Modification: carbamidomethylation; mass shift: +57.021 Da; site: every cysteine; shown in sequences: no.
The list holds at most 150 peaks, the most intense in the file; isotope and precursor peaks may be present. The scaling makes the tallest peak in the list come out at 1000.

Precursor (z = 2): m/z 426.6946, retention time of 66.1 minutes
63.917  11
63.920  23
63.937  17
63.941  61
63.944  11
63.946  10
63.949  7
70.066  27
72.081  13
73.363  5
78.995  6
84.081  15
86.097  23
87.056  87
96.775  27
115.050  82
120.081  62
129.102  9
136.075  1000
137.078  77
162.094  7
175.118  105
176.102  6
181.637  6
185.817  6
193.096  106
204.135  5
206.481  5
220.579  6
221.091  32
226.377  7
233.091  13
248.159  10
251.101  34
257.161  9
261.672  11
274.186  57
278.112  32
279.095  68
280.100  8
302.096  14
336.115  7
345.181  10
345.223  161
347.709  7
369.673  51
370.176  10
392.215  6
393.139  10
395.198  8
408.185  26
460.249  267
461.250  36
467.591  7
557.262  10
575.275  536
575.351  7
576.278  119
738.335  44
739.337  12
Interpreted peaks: imm. V at 72.081 | a2 at 87.056 | b2 at 115.050 | imm. Y at 136.075 | imm. Y isotope at 137.078 | y1 at 175.118 | internal GY-CO at 193.096 | internal GY at 221.091 | internal YD-CO at 251.101 | y2-NH3 at 257.161 | y2 at 274.186 | b3 at 278.112 | internal YD at 279.095 | internal YD isotope at 280.100 | internal DDA at 302.096 | internal GYD at 336.115 | y3 at 345.223 | y6++ at 369.673 | y6++ isotope at 370.176 | b4 at 393.139 | y4 at 460.249 | y4 isotope at 461.250 | y5-H2O at 557.262 | y5 at 575.275 | y5 isotope at 576.278 | y6 at 738.335 | y6 isotope at 739.337
Plausible peptides:
- GGYDDAVR (near certain, 99%)
Modified residues: none
Formula: C35H53N11O14
Calculated mass: 851.3773 Da
Precursor mass error: -3.2 ppm
Matched intensity: 86%
Bonds covered: 6 of 7
Measured neutral mass: 851.375 Da

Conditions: Conditions of this sample: organism: Synechococcus; treatment: cyanophage infection. The peptides come from proteins digested with trypsin. The mass spectrometer used was Q Exactive, with HCD as the fragmentation method.